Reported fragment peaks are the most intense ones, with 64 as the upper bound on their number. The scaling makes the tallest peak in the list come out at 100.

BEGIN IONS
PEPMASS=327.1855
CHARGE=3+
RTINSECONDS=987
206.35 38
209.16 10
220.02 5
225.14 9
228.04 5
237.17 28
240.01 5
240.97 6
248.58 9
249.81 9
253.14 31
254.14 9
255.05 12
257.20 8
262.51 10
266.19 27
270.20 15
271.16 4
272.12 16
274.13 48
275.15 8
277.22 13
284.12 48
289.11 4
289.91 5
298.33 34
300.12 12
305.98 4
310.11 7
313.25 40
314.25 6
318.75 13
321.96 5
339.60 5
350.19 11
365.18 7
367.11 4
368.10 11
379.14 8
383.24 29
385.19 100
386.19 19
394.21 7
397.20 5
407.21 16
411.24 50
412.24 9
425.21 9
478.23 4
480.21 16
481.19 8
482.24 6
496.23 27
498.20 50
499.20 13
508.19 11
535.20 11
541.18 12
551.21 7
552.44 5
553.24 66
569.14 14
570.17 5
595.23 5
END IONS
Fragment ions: 274.13: y2+ +VR, 411.24: y3+ +H, 498.20: y4+ +S, 595.23: y5+ +P, 298.33: y5++, 270.20: b2+ +LR, 385.19: b3+ +D, 253.14: b2-NH3+, 551.21: b5-H2O+, 386.19: b3+ isotope, 412.24: y3+ isotope, 499.20: y4+ isotope
Candidates:
* LRDPSHVR (0.99)
Molecular formula: C41H70N16O12
Monoisotopic mass: 978.5359 Da
Error: -1.3 ppm
Intensity explained: 36%
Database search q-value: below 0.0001
Organism: Bacillus subtilis
Precursor neutral mass: 978.535 Da

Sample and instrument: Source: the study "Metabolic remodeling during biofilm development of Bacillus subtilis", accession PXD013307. Source organism: Bacillus subtilis subsp. subtilis NCIB 3610 = ATCC 6051 = DSM 10. Sample details: strain: NCIB 3610; material: pellicle biofilm cells; time: 28 h. Digestion enzyme: trypsin. Fragmentation = HCD. The fragment scans are low resolution (about ±0.5 m/z).